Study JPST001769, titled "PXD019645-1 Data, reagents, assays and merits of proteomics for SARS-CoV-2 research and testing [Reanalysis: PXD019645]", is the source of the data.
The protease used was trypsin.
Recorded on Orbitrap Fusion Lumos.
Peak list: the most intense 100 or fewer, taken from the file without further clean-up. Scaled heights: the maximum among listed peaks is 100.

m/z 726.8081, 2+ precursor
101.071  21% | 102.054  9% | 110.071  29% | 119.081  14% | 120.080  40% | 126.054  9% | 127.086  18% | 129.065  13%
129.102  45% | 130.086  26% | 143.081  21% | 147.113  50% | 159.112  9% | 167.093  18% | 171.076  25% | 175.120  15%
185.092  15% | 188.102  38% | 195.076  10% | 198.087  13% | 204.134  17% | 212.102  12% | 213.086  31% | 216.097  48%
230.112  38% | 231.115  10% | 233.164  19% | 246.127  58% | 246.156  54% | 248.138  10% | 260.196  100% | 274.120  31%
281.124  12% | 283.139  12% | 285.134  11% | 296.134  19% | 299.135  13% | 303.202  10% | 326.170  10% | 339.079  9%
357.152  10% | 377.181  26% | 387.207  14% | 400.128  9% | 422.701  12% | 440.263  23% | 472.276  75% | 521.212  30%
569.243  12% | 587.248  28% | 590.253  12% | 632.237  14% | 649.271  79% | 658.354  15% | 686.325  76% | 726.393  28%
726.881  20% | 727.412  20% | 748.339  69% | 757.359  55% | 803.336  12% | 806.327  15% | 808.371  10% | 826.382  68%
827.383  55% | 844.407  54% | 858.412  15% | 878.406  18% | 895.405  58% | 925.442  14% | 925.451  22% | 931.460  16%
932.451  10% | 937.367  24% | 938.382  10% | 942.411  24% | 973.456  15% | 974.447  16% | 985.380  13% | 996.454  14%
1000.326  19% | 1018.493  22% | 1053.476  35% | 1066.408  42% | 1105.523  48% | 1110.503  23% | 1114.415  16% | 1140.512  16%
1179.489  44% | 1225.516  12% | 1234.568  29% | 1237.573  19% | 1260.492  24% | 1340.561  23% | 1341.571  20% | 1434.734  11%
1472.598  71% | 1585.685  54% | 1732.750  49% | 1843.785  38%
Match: C(cam)LLEMTDDDANR (confidence 90%)
Mods: carbamidomethylation on C1
Theoretical neutral mass: 1451.6021 Da
Mass error: -0.3 ppm
Intensity explained: 13%
Observed mass: 1451.602 Da
Marked peaks:
748.339 → b6+
246.127 → a2+
1179.489 → y10+
1066.408 → y9+
274.120 → b2+
1260.492 → b11-H2O+
937.367 → y8+
175.120 → y1+
806.327 → y7+
387.207 → b3+
590.253 → y5+
102.054 → E immonium